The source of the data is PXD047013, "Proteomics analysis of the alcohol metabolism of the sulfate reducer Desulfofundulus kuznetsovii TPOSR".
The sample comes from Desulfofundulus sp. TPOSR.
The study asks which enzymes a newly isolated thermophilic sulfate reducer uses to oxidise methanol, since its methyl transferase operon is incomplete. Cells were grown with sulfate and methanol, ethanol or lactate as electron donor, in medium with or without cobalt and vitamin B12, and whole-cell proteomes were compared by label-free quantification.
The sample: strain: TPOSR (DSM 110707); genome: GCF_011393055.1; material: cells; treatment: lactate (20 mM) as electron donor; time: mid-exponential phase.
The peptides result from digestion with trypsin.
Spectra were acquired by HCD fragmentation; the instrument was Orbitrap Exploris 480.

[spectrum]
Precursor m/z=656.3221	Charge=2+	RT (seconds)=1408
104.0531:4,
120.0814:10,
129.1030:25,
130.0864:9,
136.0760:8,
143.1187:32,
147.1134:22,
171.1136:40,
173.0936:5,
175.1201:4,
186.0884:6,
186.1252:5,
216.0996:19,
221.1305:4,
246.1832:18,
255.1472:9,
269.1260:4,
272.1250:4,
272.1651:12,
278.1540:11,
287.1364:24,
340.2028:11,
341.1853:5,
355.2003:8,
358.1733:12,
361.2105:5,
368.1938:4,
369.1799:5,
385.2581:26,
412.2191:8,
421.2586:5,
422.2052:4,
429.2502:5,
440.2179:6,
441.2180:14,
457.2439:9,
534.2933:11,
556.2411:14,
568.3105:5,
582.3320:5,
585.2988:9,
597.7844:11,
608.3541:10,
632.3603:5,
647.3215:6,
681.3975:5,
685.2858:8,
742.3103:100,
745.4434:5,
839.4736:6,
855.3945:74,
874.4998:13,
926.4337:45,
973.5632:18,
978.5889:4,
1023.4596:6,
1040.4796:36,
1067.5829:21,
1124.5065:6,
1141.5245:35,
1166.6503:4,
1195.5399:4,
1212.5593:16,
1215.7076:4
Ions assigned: imm(M) = 104.05, y(1)-H2O = 129.10, y(1)-NH3 = 130.09, imm(Y) = 136.08, a(2) = 143.12, y(1) = 147.11, b(2) = 171.11, internal AT = 173.09, internal NA = 186.09, internal TN = 216.10, internal ATN-H2O = 269.13, b(3) = 272.17, y(2) = 278.15, internal ATN = 287.14, internal ATNA = 358.17, b(4)-H2O = 368.19, b(4)-NH3 = 369.18, a(5) = 429.25, b(5)-NH3 = 440.22, y(3) = 441.22, b(5) = 457.24, y(4) = 556.24, y(11)-H2O²⁺ = 597.78, y(5) = 685.29, y(6) = 742.31, y(7) = 855.39, y(8) = 926.43, y(9) = 1040.48, y(10)-NH3 = 1124.51, y(10) = 1141.52, y(11)-NH3 = 1195.54, y(11) = 1212.56
Match: VATNALGEDYMK (99%)
Chemical formula: C56H90N14O20S | Calculated monoisotopic mass: 1310.6177 Da | Explained intensity: 70% | Backbone bonds with an ion: 11 of 11 | Neutral mass: 1310.630 Da | Peptide ends: one end was not made by the enzyme | Order taken from the database: none